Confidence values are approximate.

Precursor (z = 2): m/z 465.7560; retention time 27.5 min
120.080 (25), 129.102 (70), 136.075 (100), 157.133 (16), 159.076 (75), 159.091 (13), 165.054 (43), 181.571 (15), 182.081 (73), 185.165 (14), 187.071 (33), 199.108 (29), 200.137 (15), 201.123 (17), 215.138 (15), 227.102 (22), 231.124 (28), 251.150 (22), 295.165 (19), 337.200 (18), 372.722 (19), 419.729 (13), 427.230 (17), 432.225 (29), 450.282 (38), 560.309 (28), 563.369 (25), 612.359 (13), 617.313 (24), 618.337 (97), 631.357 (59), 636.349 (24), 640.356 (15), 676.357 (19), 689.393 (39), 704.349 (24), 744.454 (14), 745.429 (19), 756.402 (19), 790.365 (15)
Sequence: DALAKHIY (99%)
Modified residues: none
Error: +0.4 ppm
Explained intensity: 55%
Bond coverage: 6 of 7
Protein: Unconventional myosin-Va (MYO5A, Q9Y4I1)
Neutral mass: 929.497 Da
Labelled peaks:
120.080 25 none
129.102 70 none
136.075 100 Y immonium
157.133 16 none
159.076 75 a2
159.091 13 none
165.054 43 none
181.571 15 none
182.081 73 y1
185.165 14 none
187.071 33 b2
199.108 29 none
200.137 15 int. AK
201.123 17 none
215.138 15 none
227.102 22 none
231.124 28 none
251.150 22 int. HI
295.165 19 y2
337.200 18 int. AKH
372.722 19 y6^2
419.729 13 none
427.230 17 none
432.225 29 y3
450.282 38 int. LAKH
560.309 28 y4
563.369 25 none
612.359 13 none
617.313 24 none
618.337 97 b6-18
631.357 59 y5
636.349 24 b6
640.356 15 none
676.357 19 none
689.393 39 none
704.349 24 none
744.454 14 y6
745.429 19 none
756.402 19 none
790.365 15 none

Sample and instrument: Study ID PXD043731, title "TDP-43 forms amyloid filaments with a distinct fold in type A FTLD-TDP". The sample was sourced from Homo sapiens. The peptides result from digestion with chymotrypsin. Which instrument and fragmentation? Orbitrap Eclipse and HCD.